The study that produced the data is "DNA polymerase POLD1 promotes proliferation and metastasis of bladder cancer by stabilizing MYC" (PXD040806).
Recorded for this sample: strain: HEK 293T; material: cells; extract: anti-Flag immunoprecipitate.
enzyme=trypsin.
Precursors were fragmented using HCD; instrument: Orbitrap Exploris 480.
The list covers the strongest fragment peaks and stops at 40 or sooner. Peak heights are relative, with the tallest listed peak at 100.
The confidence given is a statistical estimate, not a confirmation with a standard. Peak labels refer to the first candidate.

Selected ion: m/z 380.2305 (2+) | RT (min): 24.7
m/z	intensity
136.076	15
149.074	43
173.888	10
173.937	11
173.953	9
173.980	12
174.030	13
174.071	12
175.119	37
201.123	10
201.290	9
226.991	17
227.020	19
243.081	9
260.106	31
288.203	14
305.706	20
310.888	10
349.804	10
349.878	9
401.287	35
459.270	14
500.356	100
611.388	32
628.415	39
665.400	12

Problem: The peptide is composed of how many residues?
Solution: It contains 7 residues.

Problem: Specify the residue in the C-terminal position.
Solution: The residue is arginine (R).

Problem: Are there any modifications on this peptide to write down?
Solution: No, nothing to report.

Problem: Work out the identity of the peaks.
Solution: y1 (175.119), b3 (260.106), y2 (288.203), y4 (500.356), y6-NH3 (611.388), y6 (628.415)

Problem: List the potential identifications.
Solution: MGALVIR (95%)

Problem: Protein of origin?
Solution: NADH dehydrogenase [ubiquinone] 1 alpha subcomplex assembly factor 4 (NDUFAF4, Q9P032), residues 1 to 7.

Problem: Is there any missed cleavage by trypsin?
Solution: Missed sites: 0.

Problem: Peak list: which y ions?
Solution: y1, y2, y4 and y6.

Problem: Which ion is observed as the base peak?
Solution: The m/z 500.356 peak is y4, meaning the last 4 residues (LVIR), charge 1+.